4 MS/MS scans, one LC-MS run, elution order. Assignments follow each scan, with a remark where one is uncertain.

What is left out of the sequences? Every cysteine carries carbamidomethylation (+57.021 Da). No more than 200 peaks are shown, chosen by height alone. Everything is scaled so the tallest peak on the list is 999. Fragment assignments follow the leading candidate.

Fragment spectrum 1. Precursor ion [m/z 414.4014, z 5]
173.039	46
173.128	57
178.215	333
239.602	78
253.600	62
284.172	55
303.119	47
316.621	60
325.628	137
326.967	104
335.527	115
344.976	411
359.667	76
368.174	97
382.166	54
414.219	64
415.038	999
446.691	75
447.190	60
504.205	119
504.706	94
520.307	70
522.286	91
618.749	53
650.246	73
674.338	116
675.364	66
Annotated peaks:
m/z 284.17: y2
m/z 253.60: b4^2
m/z 650.25: b6
m/z 325.63: b6^2
m/z 382.17: b7^2
m/z 446.69: b8^2
m/z 504.21: b9^2
m/z 316.62: b6-18^2
m/z 447.19: b8^2 13C
m/z 504.71: b9^2 13C
Putative peptide: HCAHGSLEDPK(gg)SITHHK
Match probability: 0.85
Alternative assignments: something unlisted [0.15]
Elemental formula: C86H134N30O28S
Bond coverage: 6 of 16
Observed mass: 2066.971 Da

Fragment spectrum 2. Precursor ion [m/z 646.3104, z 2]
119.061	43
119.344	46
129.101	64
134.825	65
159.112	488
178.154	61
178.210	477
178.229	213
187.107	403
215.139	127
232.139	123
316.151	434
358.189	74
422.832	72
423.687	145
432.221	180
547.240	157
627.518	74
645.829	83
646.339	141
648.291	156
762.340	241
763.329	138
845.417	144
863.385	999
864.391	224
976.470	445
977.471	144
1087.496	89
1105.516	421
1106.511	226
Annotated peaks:
m/z 976.47: y7
m/z 1105.52: y8
m/z 187.11: b2
m/z 316.15: b3
m/z 1087.50: y8-18
m/z 159.11: a2
m/z 977.47: y7 13C
m/z 1106.51: y8 13C
Putative peptide: SVEVK(gg)EEDSR
Match probability: 0.60
Alternative assignments: something unlisted [0.40]
Observed mass: 1290.606 Da

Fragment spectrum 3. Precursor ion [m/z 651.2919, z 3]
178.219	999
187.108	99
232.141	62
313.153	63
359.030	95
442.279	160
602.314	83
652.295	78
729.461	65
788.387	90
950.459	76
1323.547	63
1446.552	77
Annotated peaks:
m/z 232.14: y2
m/z 442.28: y4
m/z 602.31: y5
m/z 788.39: y6
m/z 1323.55: y11
m/z 187.11: a2
Putative peptide: DVTAK(gg)GSCACWCPLGR
Match probability: 0.90
Elemental formula: C79H126N26O26S3
Bond coverage: 5 of 15
Observed mass: 1950.854 Da

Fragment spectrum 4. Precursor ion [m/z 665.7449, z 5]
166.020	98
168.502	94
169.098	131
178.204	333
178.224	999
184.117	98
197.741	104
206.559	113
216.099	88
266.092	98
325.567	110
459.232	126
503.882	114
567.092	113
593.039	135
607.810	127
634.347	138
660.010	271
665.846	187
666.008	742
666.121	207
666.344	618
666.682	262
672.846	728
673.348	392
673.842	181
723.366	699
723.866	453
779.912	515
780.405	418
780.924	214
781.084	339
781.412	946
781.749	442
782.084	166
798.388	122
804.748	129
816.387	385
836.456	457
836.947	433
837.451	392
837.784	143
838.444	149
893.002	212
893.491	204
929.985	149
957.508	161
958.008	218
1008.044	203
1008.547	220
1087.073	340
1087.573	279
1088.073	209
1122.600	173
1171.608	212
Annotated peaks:
m/z 634.35: y5
m/z 672.85: y11^2
m/z 723.37: y12^2
m/z 779.91: y13^2
m/z 836.46: y14^2
m/z 893.00: y15^2
m/z 957.51: y16^2
m/z 1008.04: y17^2
m/z 1087.07: y19^2
m/z 1122.60: y20^2
m/z 781.08: y21^3
m/z 816.39: b8
m/z 798.39: b8-18
m/z 169.10: int. AP
m/z 673.35: y11^2 13C
m/z 723.87: y12^2 13C
m/z 958.01: y16^2 13C
m/z 1008.55: y17^2 13C
m/z 1087.57: y19^2 13C
m/z 1088.07: y19^2 13C2
Putative peptide: ADK(gg)ASASAPAPASATEILLTPAREEQPPQHR
Match probability: 0.90
Elemental formula: C141H230N44O49
Bond coverage: 12 of 30
Observed mass: 3323.688 Da

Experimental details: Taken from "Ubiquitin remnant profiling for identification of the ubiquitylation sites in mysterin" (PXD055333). The sample is from Homo sapiens. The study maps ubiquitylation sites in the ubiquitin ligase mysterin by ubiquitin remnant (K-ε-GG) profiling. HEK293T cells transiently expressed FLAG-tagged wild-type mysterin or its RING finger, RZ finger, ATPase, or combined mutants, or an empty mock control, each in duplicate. Recorded for this sample: strain: HEK293T; material: cells; genotype: mysterin wild type overexpression; extract: K-ε-GG ubiquitin remnant peptide enrichment. The protease here was trypsin. Instrument: Orbitrap Fusion Lumos; fragmentation: HCD.